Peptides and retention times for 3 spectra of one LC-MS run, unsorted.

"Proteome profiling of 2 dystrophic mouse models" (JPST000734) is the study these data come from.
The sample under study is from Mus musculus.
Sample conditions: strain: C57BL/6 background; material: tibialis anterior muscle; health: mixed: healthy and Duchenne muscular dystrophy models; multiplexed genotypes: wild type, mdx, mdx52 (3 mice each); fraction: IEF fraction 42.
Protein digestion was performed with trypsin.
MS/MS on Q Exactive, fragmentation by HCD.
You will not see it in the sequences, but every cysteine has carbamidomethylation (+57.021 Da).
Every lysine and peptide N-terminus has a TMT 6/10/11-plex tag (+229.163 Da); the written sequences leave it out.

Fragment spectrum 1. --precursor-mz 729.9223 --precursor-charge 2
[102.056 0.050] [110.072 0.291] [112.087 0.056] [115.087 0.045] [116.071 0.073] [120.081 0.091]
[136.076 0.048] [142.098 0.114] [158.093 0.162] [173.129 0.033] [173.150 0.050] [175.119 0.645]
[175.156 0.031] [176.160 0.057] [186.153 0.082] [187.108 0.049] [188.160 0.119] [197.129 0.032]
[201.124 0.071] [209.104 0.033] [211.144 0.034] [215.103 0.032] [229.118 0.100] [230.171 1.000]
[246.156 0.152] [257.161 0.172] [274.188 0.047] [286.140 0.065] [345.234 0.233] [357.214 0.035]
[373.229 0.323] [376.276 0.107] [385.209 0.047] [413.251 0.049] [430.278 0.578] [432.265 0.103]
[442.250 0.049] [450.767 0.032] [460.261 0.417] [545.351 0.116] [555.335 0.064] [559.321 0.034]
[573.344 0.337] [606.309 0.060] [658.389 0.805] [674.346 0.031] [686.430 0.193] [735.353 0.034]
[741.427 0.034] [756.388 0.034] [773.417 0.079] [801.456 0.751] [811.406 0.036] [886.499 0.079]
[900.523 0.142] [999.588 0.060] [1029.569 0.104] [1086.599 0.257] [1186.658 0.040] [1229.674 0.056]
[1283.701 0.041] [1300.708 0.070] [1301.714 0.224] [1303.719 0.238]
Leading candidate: E[+14.0157]SIIDVEGVVR
Confidence: 90%
Explained peaks: 175.119: y_1+, 274.188: y_2+, 430.278: y_4+, 559.321: y_5+, 658.389: y_6+, 773.417: y_7+, 886.499: y_8+, 999.588: y_9+, 373.229: b_1+, 460.261: b_2+, 573.344: b_3+, 686.430: b_4+, 801.456: b_5+, 900.523: b_6+, 1029.569: b_7+, 1086.599: b_8+, 158.093: y_1-NH3+, 257.161: y_2-NH3+, 413.251: y_4-NH3+, 756.388: y_7-NH3+, 442.250: b_2-H2O+, 555.335: b_3-H2O+, 345.234: a_1+, 432.265: a_2+, 545.351: a_3+, 173.129: internal-SI-CO, 187.108: internal-DV-CO, 201.124: internal-SI, 215.103: internal-DV, 229.118: internal-ID, 286.140: internal-VEG, 385.209: internal-VEGV, 102.056: Imm-E, 112.087: Imm-R-NH3, 230.171: intact tag
Elution time: 51.9 minutes

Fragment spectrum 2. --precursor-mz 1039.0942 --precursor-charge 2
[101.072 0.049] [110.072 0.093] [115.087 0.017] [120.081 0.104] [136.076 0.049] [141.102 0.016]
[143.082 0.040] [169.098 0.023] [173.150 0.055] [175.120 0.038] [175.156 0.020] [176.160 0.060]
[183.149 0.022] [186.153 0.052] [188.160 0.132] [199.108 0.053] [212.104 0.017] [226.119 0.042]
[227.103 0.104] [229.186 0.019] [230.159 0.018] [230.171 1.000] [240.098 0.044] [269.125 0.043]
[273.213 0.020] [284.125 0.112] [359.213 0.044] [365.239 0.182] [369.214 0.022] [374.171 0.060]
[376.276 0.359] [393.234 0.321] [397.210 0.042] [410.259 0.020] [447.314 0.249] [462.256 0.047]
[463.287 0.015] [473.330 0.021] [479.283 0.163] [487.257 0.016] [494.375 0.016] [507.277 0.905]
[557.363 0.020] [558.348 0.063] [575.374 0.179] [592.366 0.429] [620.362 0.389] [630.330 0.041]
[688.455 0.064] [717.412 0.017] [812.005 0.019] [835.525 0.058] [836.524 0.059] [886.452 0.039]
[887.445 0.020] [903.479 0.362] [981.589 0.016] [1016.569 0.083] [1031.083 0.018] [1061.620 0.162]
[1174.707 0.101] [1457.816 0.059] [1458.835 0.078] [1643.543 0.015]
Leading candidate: YNLPADLPQ[+0.9840]FIQAK
Confidence: 98%
Explained peaks: 376.276: y_1+, 447.314: y_2+, 575.374: y_3+, 688.455: y_4+, 835.525: y_5+, 1061.620: y_7+, 1174.707: y_8+, 1457.816: y_11+, 393.234: b_1+, 507.277: b_2+, 620.362: b_3+, 717.412: b_4+, 903.479: b_6+, 1016.569: b_7+, 557.363: y_3-H2O+, 558.348: y_3-NH3+, 886.452: b_6-NH3+, 365.239: a_1+, 479.283: a_2+, 592.366: a_3+, 141.102: internal-PA-CO, 169.098: internal-PA, 199.108: internal-PQ[+0.9840]-CO, 227.103: internal-PQ[+0.9840], 284.125: internal-PAD, 374.171: internal-PQ[+0.9840]F, 397.210: internal-LPAD, 487.257: internal-LPQ[+0.9840]F, 101.072: Imm-Q, 120.081: Imm-F, 136.076: Imm-Y, 230.171: intact tag, 836.524: y_5+ M+1
Elution time: 57.5 minutes

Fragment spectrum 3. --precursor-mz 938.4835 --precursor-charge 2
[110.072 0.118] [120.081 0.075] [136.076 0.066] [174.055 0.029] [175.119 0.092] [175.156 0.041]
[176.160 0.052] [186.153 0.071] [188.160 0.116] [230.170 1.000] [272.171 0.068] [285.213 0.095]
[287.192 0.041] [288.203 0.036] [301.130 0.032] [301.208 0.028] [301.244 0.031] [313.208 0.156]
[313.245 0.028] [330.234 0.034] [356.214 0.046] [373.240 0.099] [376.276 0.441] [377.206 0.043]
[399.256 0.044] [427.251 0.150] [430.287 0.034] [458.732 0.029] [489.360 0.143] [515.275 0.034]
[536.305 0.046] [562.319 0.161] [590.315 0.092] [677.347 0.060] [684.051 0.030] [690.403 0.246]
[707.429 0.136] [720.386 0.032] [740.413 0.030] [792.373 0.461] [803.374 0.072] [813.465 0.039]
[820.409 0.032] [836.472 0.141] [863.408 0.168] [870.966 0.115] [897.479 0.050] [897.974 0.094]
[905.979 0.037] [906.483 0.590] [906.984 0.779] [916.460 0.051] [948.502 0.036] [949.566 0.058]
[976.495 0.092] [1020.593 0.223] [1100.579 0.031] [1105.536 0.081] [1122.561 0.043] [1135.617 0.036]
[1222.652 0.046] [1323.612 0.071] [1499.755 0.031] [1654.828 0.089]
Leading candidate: M[+15.9949]NYSDAIEW[+31.9898]LK
Confidence: 90%
Explained peaks: 376.276: y_1+, 489.360: y_2+, 707.429: y_3+, 836.472: y_4+, 1020.593: y_6+, 1135.617: y_7+, 1222.652: y_8+, 1499.755: y_10+, 377.206: b_1+, 690.403: y_3-NH3+, 427.251: b_2-CH4SO+, 590.315: b_3-CH4SO+, 677.347: b_4-CH4SO+, 792.373: b_5-CH4SO+, 863.408: b_6-CH4SO+, 976.495: b_7-CH4SO+, 1105.536: b_8-CH4SO+, 1323.612: b_9-CH4SO+, 906.483: p-CH4SO++, 136.076: Imm-Y, 230.170: intact tag, 906.984: p-CH4SO++ M+1
Elution time: 52.1 minutes